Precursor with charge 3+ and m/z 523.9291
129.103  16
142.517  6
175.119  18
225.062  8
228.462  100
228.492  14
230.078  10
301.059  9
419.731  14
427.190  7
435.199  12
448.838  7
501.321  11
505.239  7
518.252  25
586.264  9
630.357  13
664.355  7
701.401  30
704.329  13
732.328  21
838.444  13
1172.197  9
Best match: RDGTSSQHAENLVR
Est. probability: 0.90
Modified residues: none
Molecular formula: C62H104N24O24
Calculated monoisotopic mass: 1568.7655 Da
Bond coverage: 5 of 13
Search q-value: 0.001
Source protein: Cytoplasmic dynein 2 intermediate chain 1 (DYNC2I1, Q8WVS4)
Species: Homo sapiens
Fragment ions: {"175.12": "y1", "419.73": "y7++", "435.20": "b8++", "501.32": "y4", "518.25": "parent-NH3+++", "586.26": "b6-H2O", "630.36": "y5", "701.40": "y6", "704.33": "a7", "732.33": "b7", "838.44": "y7"}

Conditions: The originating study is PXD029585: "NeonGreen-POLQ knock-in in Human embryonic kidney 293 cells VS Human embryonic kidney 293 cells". The sample is from Homo sapiens. Nuclear extracts (5 mg) immunoprecipitated with mNeonGreen-Trap magnetic agarose beads, on-bead trypsin/LysC digestion, C18 StageTip desalting; label-free nanoLC-MS/MS on Orbitrap Exploris 480. Conditions of this sample: strain: HEK-293T; material: nuclear extract; extract: mNeonGreen-Trap immunoprecipitation. Proteins were proteolysed with trypsin. Spectra were acquired by HCD fragmentation; the instrument was Orbitrap Exploris 480.